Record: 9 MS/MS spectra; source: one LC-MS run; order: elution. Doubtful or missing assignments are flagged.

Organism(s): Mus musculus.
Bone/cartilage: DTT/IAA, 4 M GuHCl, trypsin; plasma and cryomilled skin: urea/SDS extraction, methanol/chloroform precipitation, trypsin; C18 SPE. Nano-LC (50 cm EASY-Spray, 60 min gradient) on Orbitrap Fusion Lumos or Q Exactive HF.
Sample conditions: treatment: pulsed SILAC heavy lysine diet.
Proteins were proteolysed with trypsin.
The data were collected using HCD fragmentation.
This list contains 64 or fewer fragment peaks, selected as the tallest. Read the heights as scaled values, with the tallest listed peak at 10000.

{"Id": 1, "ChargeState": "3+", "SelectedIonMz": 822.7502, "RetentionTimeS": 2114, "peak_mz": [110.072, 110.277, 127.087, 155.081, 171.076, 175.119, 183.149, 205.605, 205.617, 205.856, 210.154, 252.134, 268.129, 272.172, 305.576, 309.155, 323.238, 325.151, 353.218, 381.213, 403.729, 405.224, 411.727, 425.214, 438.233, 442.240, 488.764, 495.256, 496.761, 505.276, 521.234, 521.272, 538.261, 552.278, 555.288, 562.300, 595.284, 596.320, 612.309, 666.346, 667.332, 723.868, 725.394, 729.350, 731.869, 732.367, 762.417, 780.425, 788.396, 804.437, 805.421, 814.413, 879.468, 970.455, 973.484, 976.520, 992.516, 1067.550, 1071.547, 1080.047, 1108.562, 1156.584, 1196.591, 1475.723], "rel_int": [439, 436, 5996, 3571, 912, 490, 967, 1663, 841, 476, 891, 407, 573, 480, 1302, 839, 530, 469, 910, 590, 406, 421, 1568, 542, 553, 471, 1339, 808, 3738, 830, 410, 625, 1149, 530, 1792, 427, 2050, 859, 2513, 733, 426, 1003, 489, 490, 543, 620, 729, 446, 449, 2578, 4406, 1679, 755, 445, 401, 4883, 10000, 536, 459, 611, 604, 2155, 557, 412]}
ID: GPPGPVGPSGKDGSNGIP[Oxidation]GPIGP[Oxidation]P[Oxidation]GPR
P(correct): 35%
Next best: GPP[Oxidation]GPVGPSGKDGSNGIPGPIGP[Oxidation]P[Oxidation]GPR (30%)
The site of the modification is ambiguous.
Marked peaks, assuming the first:
| m/z | ion |
|---|---|
| 992.516 | y10 |
| 127.087 | a2 |
| 805.421 | y8-NH3 |
| 496.761 | y10^2 |
| 155.081 | b2 |
| 612.309 | y6 |
| 1156.584 | y25^2 |
| 595.284 | y6-NH3 |
| 555.288 | y5 |
| 411.727 | y8^2 |
| 538.261 | y5-NH3 |
| 171.076 | internal P[Oxidation]G |
| 309.155 | b4 |
| 505.276 | b6 |
| 495.256 | internal PVGPSG |
| 879.468 | y9 |
| 381.213 | internal IP[Oxidation]GP |
| 268.129 | internal P[Oxidation]GP |
| 1196.591 | y26-NH3^2 |
| 438.233 | internal PVGPS |
| 425.214 | y4-NH3 |
| 552.278 | b13^2 |
| 175.119 | y1 |
| 729.350 | b17-NH3^2 |
| 725.394 | y7 |
| 272.172 | y2 |
| 442.240 | y4 |
| 562.300 | b7 |
| 252.134 | b3 |

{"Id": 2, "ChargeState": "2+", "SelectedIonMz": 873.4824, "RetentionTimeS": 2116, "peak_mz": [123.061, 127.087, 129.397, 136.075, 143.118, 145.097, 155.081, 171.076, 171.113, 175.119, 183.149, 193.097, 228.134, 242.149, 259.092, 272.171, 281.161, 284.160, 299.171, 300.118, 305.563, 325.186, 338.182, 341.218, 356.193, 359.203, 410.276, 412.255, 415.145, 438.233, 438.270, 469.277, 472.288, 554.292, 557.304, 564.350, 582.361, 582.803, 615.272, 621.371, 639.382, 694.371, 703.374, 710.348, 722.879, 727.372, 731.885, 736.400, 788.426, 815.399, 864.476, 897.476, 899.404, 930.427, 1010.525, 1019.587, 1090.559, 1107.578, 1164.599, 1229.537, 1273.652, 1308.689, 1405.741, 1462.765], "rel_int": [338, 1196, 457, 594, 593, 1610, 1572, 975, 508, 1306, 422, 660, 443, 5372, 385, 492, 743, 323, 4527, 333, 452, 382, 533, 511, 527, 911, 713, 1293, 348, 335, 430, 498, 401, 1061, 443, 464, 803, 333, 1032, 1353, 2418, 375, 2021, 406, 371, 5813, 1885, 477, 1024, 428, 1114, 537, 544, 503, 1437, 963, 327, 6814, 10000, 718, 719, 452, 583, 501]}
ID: none found

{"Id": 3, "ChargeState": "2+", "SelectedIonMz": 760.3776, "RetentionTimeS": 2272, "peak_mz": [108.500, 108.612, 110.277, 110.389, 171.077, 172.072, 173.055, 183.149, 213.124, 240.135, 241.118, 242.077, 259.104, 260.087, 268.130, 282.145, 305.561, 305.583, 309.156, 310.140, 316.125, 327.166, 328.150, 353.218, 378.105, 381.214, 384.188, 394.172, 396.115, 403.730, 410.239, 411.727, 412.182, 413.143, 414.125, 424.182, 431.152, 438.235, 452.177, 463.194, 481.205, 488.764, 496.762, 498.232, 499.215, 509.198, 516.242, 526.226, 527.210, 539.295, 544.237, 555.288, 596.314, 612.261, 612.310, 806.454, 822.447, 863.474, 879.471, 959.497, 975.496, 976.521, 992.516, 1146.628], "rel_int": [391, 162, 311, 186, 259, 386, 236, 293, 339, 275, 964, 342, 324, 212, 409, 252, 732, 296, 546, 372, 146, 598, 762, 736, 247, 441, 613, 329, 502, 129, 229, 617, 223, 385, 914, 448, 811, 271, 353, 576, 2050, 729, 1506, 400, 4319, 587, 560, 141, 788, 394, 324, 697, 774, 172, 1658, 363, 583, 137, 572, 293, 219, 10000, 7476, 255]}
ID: DGSNGIPGPIGP[Oxidation]P[Oxidation]GPR
P(correct): 25%
Next best: DGSNGIPGPIGPP[Oxidation]GP[Oxidation]R (25%); DGSNGIP[Oxidation]GPIGPP[Oxidation]GPR (10%)
The site of the modification is ambiguous.
Marked peaks, assuming the first:
| m/z | ion |
|---|---|
| 976.521 | y10 |
| 612.310 | y6 |
| 414.125 | b5-NH3 |
| 431.152 | b5 |
| 527.210 | b6-NH3 |
| 488.764 | y10^2 |
| 555.288 | y5 |
| 411.727 | y8^2 |
| 822.447 | y8 |
| 879.471 | y9 |
| 516.242 | a6 |
| 381.214 | internal PIGP[Oxidation] |
| 268.130 | internal P[Oxidation]GP |
| 413.143 | b5-H2O |
| 242.077 | b3-H2O |
| 259.104 | internal GSN |
| 544.237 | b6 |
| 959.497 | y10-NH3 |
| 1146.628 | y12 |
| 173.055 | b2 |
| 260.087 | b3 |
| 316.125 | internal GSNG |
| 526.226 | b6-H2O |

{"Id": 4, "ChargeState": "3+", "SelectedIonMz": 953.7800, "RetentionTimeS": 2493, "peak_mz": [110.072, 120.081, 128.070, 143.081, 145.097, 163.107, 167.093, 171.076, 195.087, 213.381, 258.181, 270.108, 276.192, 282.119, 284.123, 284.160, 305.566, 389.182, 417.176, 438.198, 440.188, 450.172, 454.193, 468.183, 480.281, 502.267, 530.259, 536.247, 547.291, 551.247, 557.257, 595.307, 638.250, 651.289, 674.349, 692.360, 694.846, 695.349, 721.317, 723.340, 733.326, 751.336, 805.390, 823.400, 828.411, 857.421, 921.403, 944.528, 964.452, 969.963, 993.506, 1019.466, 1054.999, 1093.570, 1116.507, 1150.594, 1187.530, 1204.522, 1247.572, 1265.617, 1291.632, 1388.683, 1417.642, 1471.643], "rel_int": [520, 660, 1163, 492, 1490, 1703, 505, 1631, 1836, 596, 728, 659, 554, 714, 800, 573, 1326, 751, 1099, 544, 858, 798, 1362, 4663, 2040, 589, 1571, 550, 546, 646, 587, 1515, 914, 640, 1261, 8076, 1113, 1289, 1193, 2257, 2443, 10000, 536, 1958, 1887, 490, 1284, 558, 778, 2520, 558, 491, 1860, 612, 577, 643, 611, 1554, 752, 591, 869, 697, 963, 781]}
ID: no reliable match

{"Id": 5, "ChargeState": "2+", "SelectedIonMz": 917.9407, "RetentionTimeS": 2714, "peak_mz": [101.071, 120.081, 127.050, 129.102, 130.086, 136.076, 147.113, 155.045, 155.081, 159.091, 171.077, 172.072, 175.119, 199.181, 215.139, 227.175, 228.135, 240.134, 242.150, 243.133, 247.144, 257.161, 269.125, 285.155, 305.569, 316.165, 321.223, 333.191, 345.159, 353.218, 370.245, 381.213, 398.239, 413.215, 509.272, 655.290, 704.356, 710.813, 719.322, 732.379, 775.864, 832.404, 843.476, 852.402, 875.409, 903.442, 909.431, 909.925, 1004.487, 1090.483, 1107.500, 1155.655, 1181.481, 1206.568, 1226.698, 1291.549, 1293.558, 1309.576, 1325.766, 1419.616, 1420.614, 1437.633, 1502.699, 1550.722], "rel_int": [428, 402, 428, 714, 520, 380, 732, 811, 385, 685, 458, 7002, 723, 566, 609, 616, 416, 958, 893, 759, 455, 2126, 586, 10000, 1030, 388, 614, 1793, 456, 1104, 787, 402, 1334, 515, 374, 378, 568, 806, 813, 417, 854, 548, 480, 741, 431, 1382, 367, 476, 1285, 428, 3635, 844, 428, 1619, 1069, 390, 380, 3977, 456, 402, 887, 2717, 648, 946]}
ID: GNLLQCVCTGNGRGEWK
P(correct): 99%
Chemical formula: C76H123N25O24S2
Monoisotopic mass: 1833.8614 Da
Taxon: Mus musculus
Marked peaks:
| m/z | ion |
|---|---|
| 285.155 | b3 |
| 172.072 | b2 |
| 1309.576 | y12 |
| 1107.500 | y10 |
| 1437.633 | y13 |
| 257.161 | a3 |
| 333.191 | y2 |
| 1206.568 | y11 |
| 903.442 | y8 |
| 398.239 | b4 |
| 1004.487 | y9 |
| 1550.722 | y14 |
| 242.150 | internal LQ |
| 1420.614 | y13-NH3 |
| 775.864 | y14^2 |
| 719.322 | y13^2 |
| 155.045 | b2-NH3 |
| 710.813 | y13-NH3^2 |
| 370.245 | a4 |
| 147.113 | y1 |
| 129.102 | y1-H2O |
| 159.091 | W immonium |
| 227.175 | internal LL |
| 199.181 | internal LL-CO |
| 832.404 | y15^2 |
| 130.086 | y1-NH3 |
| 909.925 | precursor-NH3^2 iso1 |
| 345.159 | internal LQC |
| 101.071 | Q immonium |
| 1090.483 | y10-NH3 |
| 732.379 | y6 |
| 228.135 | internal NL |
| 1419.616 | y13-H2O |
| 381.213 | b4-NH3 |
| 316.165 | y2-NH3 |
| 655.290 | y12^2 |
| 509.272 | b5-NH3 |
| 909.431 | precursor-NH3^2 |

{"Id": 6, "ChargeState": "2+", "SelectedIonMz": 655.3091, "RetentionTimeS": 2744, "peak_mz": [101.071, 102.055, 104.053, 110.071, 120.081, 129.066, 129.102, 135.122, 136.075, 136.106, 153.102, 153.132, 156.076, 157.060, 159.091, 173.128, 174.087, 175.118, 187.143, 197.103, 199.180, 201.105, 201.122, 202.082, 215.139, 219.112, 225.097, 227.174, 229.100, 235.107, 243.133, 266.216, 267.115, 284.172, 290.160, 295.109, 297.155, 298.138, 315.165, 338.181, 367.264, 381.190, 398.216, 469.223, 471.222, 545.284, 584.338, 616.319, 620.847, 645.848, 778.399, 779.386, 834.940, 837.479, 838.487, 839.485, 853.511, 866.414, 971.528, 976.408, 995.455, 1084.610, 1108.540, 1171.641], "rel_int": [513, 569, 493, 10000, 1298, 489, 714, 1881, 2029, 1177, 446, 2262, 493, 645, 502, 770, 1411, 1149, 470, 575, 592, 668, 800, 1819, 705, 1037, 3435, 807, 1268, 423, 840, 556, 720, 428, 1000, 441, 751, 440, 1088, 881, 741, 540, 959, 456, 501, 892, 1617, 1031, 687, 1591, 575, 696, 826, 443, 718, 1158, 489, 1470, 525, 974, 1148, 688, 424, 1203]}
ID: NSLESYAFNMK[Label:13C(6)]
P(correct): 90%
Chemical formula: C51[13C]6H86N14O19S
Monoisotopic mass: 1308.6116 Da
Taxon: Mus musculus
Marked peaks:
| m/z | ion |
|---|---|
| 153.132 | y1 |
| 136.075 | Y immonium |
| 135.122 | y1-H2O |
| 202.082 | b2 |
| 866.414 | y7 |
| 174.087 | a2 |
| 120.081 | F immonium |
| 136.106 | y1-NH3 |
| 995.455 | y8 |
| 315.165 | b3 |
| 616.319 | y5 |
| 398.216 | y3 |
| 545.284 | y4 |
| 297.155 | b3-H2O |
| 779.386 | y6 |
| 102.055 | E immonium |
| 381.190 | y3-NH3 |
| 104.053 | M immonium |
| 298.138 | b3-NH3 |
| 284.172 | y2 |
| 1108.540 | y9 |

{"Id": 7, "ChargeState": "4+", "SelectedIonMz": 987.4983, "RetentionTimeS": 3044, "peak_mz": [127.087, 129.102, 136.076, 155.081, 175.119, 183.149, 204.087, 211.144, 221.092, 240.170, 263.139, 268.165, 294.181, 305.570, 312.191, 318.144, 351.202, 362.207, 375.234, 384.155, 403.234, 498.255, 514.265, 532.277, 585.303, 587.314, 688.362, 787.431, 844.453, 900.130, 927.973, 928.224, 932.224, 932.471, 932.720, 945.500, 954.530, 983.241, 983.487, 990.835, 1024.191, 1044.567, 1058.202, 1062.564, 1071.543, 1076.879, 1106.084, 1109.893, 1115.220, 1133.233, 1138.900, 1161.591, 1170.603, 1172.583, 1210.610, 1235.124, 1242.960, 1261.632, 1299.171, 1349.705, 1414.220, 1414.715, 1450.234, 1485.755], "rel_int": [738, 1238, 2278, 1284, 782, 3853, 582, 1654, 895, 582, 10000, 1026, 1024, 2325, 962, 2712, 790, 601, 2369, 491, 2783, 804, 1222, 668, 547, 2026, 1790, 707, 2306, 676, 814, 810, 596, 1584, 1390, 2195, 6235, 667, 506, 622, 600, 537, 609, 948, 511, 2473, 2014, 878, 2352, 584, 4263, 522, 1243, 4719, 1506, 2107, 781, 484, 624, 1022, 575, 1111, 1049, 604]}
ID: YGPLTADGTTAAETKEESSEPPRLGELTVTGVTPDSLR selected as M+1
P(correct): 99%
Chemical formula: C168H273N45O64
Monoisotopic mass: 3944.9491 Da
Marked peaks:
| m/z | ion |
|---|---|
| 954.530 | y18^2 |
| 1172.583 | y34^3 |
| 1138.900 | y33^3 |
| 183.149 | internal PL-CO |
| 318.144 | b3 |
| 1076.879 | y31^3 |
| 375.234 | y3 |
| 1115.220 | y32^3 |
| 844.453 | y8 |
| 136.076 | Y immonium |
| 945.500 | y9 |
| 1235.124 | y23^2 |
| 587.314 | y5 |
| 1106.084 | y21^2 |
| 688.362 | y6 |
| 211.144 | internal PL |
| 932.471 | y36^4 iso1 |
| 932.720 | y36^4 iso2 |
| 155.081 | internal GP |
| 1170.603 | y22^2 |
| 514.265 | b5-H2O |
| 1414.715 | y26^2 iso1 |
| 268.165 | internal GPL |
| 294.181 | internal PLT-H2O |
| 1349.705 | y25^2 |
| 312.191 | internal PLT |
| 1062.564 | y20^2 |
| 221.092 | b2 |
| 498.255 | internal PLTAD |
| 175.119 | y1 |
| 127.087 | internal GP-CO |
| 787.431 | y7 |
| 900.130 | y25^3 |
| 532.277 | b5 |
| 1299.171 | y24^2 |
| 1024.191 | y29^3 |
| 932.224 | y36^4 |
| 1414.220 | y26^2 |
| 585.303 | b6-H2O |
| 1044.567 | y10 |
| 1161.591 | y22-H2O^2 |
| 1261.632 | y37^3 |

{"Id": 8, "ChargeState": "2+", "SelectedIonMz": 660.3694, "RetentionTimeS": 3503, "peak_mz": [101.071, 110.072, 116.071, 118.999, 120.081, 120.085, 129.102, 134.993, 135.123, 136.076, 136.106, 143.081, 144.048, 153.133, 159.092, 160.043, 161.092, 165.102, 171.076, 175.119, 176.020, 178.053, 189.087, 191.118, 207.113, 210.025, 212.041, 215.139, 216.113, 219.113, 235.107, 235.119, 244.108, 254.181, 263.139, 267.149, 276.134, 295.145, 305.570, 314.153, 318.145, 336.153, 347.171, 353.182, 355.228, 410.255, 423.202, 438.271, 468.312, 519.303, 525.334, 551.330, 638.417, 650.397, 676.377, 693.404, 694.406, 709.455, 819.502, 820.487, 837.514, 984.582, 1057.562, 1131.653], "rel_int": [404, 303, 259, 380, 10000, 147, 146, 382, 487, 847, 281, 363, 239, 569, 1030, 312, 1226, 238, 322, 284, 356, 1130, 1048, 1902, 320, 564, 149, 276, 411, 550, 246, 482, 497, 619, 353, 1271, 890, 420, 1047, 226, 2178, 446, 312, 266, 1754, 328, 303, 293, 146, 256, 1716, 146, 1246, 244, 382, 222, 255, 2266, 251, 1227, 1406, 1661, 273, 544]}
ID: TSFFQALGITTK[Label:13C(6)]
P(correct): 99%
Chemical formula: C55[13C]6H96N14O18
Monoisotopic mass: 1318.7228 Da
Taxon: Mus musculus
Marked peaks:
| m/z | ion |
|---|---|
| 120.081 | F immonium |
| 709.455 | y7 |
| 318.145 | b3-H2O |
| 355.228 | y3 |
| 525.334 | y5 |
| 984.582 | y9 |
| 837.514 | y8 |
| 267.149 | internal FF-CO |
| 638.417 | y6 |
| 820.487 | y8-NH3 |
| 161.092 | a2 |
| 189.087 | b2 |
| 276.134 | internal FQ |
| 254.181 | y2 |
| 153.133 | y1 |
| 1131.653 | y10 |
| 135.123 | y1-H2O |
| 336.153 | b3 |
| 295.145 | internal FF |
| 101.071 | Q immonium |
| 410.255 | y8-H2O^2 |
| 171.076 | b2-H2O |
| 207.113 | internal SF-CO |
| 347.171 | internal FQA |
| 423.202 | internal FFQ |
| 136.106 | y1-NH3 |
| 215.139 | internal IT |
| 819.502 | y8-H2O |
| 235.107 | internal SF |
| 468.312 | y4 |

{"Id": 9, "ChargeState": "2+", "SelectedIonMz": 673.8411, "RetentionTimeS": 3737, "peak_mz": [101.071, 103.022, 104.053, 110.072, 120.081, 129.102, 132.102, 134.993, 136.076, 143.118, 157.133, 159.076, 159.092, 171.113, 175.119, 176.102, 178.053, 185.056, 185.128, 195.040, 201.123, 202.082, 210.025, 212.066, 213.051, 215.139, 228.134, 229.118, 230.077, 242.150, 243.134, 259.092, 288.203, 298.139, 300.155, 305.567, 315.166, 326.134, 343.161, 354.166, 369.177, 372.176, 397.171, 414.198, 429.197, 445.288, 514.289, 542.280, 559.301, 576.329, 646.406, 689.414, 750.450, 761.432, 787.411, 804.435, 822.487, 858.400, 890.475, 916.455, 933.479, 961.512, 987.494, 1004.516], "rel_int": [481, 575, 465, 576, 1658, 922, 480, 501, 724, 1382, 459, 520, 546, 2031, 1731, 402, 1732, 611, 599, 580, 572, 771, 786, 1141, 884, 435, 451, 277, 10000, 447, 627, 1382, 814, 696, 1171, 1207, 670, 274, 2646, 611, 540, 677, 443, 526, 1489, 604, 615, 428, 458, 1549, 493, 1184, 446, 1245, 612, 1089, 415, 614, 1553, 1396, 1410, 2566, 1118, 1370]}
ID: DNLAEDIMR[Deamidated]LR
P(correct): 85%
Chemical formula: C55H95N17O20S
Monoisotopic mass: 1345.6660 Da
Taxon: Mus musculus
Marked peaks:
| m/z | ion |
|---|---|
| 230.077 | b2 |
| 343.161 | b3 |
| 175.119 | y1 |
| 576.329 | y4 |
| 429.197 | internal LAED |
| 933.479 | y7 |
| 916.455 | y7-NH3 |
| 1004.516 | y8 |
| 689.414 | y5 |
| 212.066 | b2-H2O |
| 987.494 | y8-NH3 |
| 804.435 | y6 |
| 213.051 | b2-NH3 |
| 288.203 | y2 |
| 202.082 | a2 |
| 315.166 | a3 |
| 787.411 | y6-NH3 |
| 445.288 | y3 |
| 185.128 | internal LA |
| 201.123 | internal DI-CO |
| 414.198 | b4 |
| 104.053 | M immonium |
| 157.133 | internal LA-CO |
| 559.301 | y9^2 |
| 228.134 | internal NL |
| 397.171 | b4-NH3 |
| 229.118 | internal DI |
| 326.134 | b3-NH3 |